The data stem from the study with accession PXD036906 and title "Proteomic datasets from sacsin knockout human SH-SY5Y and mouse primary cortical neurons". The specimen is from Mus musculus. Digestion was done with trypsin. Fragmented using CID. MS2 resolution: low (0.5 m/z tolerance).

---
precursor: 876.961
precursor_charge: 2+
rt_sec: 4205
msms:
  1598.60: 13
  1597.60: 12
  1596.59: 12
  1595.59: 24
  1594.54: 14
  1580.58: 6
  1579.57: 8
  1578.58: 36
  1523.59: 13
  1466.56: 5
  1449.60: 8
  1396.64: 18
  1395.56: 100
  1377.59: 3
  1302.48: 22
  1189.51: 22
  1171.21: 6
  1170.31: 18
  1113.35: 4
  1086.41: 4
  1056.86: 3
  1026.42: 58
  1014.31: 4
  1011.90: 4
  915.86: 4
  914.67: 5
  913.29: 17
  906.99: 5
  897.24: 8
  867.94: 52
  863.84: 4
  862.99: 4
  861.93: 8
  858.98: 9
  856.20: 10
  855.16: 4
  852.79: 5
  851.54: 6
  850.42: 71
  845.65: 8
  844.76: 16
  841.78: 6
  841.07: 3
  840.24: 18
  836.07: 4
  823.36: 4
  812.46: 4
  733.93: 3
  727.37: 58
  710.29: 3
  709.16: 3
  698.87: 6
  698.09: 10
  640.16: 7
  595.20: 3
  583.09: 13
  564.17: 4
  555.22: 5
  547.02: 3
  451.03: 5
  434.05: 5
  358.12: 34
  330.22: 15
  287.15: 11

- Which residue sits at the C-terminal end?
  It is arginine (R).

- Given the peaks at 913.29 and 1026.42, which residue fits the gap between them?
  The gap is 113.13, which matches leucine or isoleucine (L/I), residue mass 113.08.

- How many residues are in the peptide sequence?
  It has 14 residues.

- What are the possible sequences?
  [TMT6plex]-GAPQGSLGEYLFER
Estimated confidence: almost certain
Other possibilities: none in contention

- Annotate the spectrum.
  451.03 -> y3; 564.17 -> y4; 856.20 -> y6; 913.29 -> y7; 1026.42 -> y8; 1113.35 -> y9; 1170.31 -> y10; 1395.56 -> y12; 698.09 -> y12++; 1466.56 -> y13; 733.93 -> y13++; 287.15 -> b1; 358.12 -> b2; 583.09 -> b4; 640.16 -> b5; 840.24 -> b7; 897.24 -> b8; 1189.51 -> b10; 1302.48 -> b11; 1578.58 -> b13; 434.05 -> y3-NH3; 547.02 -> y4-NH3; 1377.59 -> y12-H2O; 823.36 -> b7-NH3; 330.22 -> a2; 555.22 -> a4; 812.46 -> a7; 727.37 -> b6 or y5; 867.94 -> prec-H2O++; 841.07 -> b7 M+1; 1171.21 -> y10 M+1; 1396.64 -> y12 M+1; 1579.57 -> b13 M+1

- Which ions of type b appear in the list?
  b1, b2, b4, b5, b7, b8, b10, b11 and b13.